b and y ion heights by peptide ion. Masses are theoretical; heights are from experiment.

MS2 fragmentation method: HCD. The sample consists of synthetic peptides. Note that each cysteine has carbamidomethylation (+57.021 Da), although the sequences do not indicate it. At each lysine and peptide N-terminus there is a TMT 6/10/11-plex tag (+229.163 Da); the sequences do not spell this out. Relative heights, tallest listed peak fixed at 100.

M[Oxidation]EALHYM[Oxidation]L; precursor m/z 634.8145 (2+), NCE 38
279.137: 25% y2
377.206: 4% b1
414.218: 100% b5^2
442.201: 12% y3
495.749: 17% b6^2
506.248: 13% b2
569.267: 7% b7^2
577.285: 38% b3
579.260: 9% y4
690.369: 100% b4
827.428: 14% b5
892.423: 1% y7

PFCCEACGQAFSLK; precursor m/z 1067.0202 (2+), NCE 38
376.276: 100% y1
474.291: 21% b2
489.360: 25% y2
576.392: 31% y3
634.322: 16% b3
723.460: 20% y4
794.353: 9% b4
794.497: 15% y5
922.556: 7% y6
923.395: 28% b5
979.577: 14% y7
994.432: 21% b6
1139.608: 9% y8
1154.463: 11% b7
1210.645: 12% y9
1339.543: 15% b9
1410.580: 7% b10

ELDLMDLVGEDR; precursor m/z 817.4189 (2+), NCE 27
175.119: 71% y1
290.146: 42% y2
359.213: 32% b1
472.297: 16% b2
476.210: 8% y4
575.278: 5% y5
587.324: 83% b3
688.362: 100% y6
700.408: 11% b4
803.389: 7% y7
831.448: 11% b5
934.430: 9% y8
946.475: 78% b6
1047.514: 50% y9
1059.559: 11% b7
1158.628: 16% b8
1162.541: 8% y10
1215.649: 3% b9
1275.625: 11% y11
1344.692: 10% b10
1459.719: 15% b11

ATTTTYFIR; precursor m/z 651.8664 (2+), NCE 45
175.119: 100% y1
288.203: 11% y2
301.207: 27% b1
402.255: 16% b2
435.271: 6% y3
503.303: 18% b3
598.335: 6% y4
604.350: 24% b4
699.382: 4% y5
705.398: 34% b5
800.430: 3% y6
868.461: 8% b6
901.478: 3% y7
1002.525: 4% y8
1015.530: 2% b7

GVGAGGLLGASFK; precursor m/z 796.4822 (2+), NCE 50
287.192: 100% b1
376.276: 23% y1
386.260: 34% b2
443.282: 47% b3
514.319: 27% b4
523.344: 9% y2
571.340: 36% b5
610.376: 7% y3
628.362: 70% b6
681.413: 2% y4
738.435: 6% y5
741.446: 23% b7
851.519: 1% y6
854.530: 6% b8
911.551: 6% b9